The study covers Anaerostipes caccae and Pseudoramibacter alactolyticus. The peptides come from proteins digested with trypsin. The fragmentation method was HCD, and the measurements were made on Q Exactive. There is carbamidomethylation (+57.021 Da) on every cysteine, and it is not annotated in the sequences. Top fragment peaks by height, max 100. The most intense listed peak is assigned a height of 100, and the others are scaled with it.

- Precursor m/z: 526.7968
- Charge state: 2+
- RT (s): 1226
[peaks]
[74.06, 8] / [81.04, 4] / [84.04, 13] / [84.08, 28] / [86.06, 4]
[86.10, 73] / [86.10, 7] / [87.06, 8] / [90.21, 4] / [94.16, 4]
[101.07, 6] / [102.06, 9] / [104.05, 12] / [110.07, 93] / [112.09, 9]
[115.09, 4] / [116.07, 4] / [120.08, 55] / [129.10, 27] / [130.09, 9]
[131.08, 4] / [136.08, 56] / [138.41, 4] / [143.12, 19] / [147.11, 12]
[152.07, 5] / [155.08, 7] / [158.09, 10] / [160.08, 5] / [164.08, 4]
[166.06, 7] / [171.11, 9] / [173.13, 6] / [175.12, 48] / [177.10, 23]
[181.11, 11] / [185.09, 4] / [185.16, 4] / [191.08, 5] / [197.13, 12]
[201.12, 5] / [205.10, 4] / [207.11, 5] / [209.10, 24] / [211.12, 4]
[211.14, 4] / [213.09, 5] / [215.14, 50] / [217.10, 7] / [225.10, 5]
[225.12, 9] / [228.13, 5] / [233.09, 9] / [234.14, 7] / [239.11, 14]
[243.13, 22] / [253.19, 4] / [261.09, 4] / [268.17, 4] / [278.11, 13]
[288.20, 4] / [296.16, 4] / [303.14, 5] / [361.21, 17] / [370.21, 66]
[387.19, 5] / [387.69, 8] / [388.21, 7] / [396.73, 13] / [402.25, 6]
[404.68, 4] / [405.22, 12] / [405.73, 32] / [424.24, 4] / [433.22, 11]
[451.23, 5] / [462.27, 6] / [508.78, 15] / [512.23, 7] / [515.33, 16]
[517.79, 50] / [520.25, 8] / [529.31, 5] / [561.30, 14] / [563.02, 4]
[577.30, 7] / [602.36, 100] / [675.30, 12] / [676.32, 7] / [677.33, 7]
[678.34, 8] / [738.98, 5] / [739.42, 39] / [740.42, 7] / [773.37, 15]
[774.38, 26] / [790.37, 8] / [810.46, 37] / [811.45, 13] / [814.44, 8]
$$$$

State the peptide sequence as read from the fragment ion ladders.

In neutral form, the 2+ precursor at m/z 526.7968 has a mass of 1051.579 Da.

y ions in order from the C-terminus, measured from water plus a proton (19.018):
y1 175.12: +156.10 = R
y2 288.20: +113.08 = L/I
y3 402.25: +114.05 = N
y4 515.33: +113.08 = L/I
y5 602.36: +87.03 = S
y6 739.42: +137.06 = H
y7 810.46: +71.04 = A
Gap from the last y ion to MH+: 242.13 = a gap that may be E + L/I, or K + N (this step gives no order)

Starting from a proton (1.007), the b series reads from the N-terminus:
b2 243.13: +242.12 = a gap that may be E + L/I, or K + N (this step gives no order)
b4 451.23: +208.10 = a gap that may be A + H (this step gives no order)

Sequence with mass gaps: [gap 242.12]AHSLNLR. Mass does not tell L from I, so L stands for either.

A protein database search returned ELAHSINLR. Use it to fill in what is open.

EL accounts for the 242.12 gap (calc. 242.127).
The peptide's calculated mass is 1051.577 Da.

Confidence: 99%
Peak assignments: 175.12: y_1, 288.20: y_2, 402.25: y_3, 515.33: y_4, 602.36: y_5, 739.42: y_6, 370.21: y_6^2, 810.46: y_7, 405.73: y_7^2, 462.27: y_8^2, 243.13: b_2, 451.23: b_4, 158.09: y_1-NH3, 361.21: y_6-H2O^2, 396.73: y_7-H2O^2, 225.12: b_2-H2O, 296.16: b_3-H2O, 433.22: b_4-H2O, 520.25: b_5-H2O, 102.06: a_1, 215.14: a_2, 517.79: parent-H2O^2, 173.13: int(SI-CO), 181.11: int(AH-CO), 201.12: int(SI), 209.10: int(AH), 225.10: int(HS), 228.13: int(IN), 84.04: imm(E-H2O), 86.10: imm(L/I), 87.06: imm(N), 110.07: imm(H), 112.09: imm(R-NH3)